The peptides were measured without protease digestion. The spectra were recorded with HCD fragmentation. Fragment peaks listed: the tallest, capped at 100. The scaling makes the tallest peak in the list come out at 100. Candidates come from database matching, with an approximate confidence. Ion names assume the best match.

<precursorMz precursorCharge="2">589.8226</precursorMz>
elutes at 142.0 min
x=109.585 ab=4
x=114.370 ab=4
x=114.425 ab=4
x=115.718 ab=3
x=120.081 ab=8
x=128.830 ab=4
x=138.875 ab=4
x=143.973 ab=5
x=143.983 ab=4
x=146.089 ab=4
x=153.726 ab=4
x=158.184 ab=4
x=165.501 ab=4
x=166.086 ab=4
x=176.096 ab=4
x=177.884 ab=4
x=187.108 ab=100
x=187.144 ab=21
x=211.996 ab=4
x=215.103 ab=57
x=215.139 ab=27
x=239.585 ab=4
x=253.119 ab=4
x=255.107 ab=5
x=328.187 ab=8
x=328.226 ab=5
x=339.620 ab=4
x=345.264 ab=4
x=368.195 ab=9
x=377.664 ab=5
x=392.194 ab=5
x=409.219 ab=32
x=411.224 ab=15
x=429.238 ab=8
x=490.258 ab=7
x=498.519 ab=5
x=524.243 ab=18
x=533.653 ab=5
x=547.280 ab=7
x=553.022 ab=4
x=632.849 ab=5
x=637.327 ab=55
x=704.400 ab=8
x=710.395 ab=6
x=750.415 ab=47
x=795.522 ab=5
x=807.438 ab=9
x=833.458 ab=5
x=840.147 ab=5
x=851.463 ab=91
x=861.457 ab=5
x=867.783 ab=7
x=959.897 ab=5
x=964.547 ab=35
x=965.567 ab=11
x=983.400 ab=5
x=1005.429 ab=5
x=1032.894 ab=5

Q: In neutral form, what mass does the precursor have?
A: 1177.631 Da [(m/z − 1.00728) × 2].

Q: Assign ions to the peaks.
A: y1+ = 166.086, y2+ = 253.119, y3+ = 409.219, y4+ = 524.243, y5+ = 637.327, y6+ = 750.415, y7+ = 851.463, y8+ = 964.547, b2+ = 215.103, b3+ = 328.187, b4+ = 429.238, y3-NH3+ = 392.194, y7-H2O+ = 833.458, b4-H2O+ = 411.224, a2+ = 187.108, internal IT-CO = 187.144, internal IT = 215.139, internal ITI = 328.226, imm F = 120.081

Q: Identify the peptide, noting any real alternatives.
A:
#1 DVITIIDRSF (confidence 99%)

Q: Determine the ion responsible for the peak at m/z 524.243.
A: The peak at m/z 524.243 is y4+: the last 4 residues (DRSF), charge 1+.